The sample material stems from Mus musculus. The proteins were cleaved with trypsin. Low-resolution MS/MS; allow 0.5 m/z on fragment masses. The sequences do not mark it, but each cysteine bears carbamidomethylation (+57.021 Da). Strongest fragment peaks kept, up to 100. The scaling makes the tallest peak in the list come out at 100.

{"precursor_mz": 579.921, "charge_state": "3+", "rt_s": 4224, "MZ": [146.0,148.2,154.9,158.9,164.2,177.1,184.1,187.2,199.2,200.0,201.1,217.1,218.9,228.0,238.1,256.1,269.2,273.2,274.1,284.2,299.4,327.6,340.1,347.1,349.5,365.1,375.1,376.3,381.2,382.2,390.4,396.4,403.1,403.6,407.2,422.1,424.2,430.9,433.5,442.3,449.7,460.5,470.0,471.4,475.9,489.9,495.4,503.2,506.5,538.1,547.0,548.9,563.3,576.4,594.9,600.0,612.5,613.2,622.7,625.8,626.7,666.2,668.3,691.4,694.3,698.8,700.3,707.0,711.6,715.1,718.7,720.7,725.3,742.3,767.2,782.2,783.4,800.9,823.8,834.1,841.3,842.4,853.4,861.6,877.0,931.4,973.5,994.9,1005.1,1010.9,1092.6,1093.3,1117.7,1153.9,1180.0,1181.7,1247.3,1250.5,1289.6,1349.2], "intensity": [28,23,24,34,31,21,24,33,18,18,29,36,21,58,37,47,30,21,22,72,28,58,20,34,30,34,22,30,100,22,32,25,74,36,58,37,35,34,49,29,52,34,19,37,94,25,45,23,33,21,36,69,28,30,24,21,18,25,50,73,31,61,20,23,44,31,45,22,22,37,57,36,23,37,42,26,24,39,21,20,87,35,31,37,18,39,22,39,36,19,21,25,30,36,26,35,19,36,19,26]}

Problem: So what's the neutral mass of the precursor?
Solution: Take the m/z, subtract 1.00728, multiply what remains by 3, and you get 1736.741 Da.

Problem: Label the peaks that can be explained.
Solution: y3 375.1, y5 563.3, y6 694.3, y7 841.3, y8++ 489.9, y10 1092.6, y10++ 547.0, y10+++ 365.1, y12 1250.5, y12++ 625.8, y13++ 718.7, y14++ 767.2, b9++ 449.7, b15++ 782.2, a2 177.1, a3 274.1, immonium W 158.9, y7 M+1 842.4

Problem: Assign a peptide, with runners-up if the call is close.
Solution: M[Oxidation]GPWASGGHFMSTAER
How sure: 99%

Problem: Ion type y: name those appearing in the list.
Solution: y3, y5, y6, y7, y8, y10, y12, y13 and y14.

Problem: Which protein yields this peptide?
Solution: Beta-1,3-N-acetylglucosaminyltransferase lunatic fringe (Lfng, O09010), residues 268 to 283.

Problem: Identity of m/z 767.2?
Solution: m/z 767.2 represents y14++, namely the last 14 residues (PWASGGHFMSTAER), charge 2+.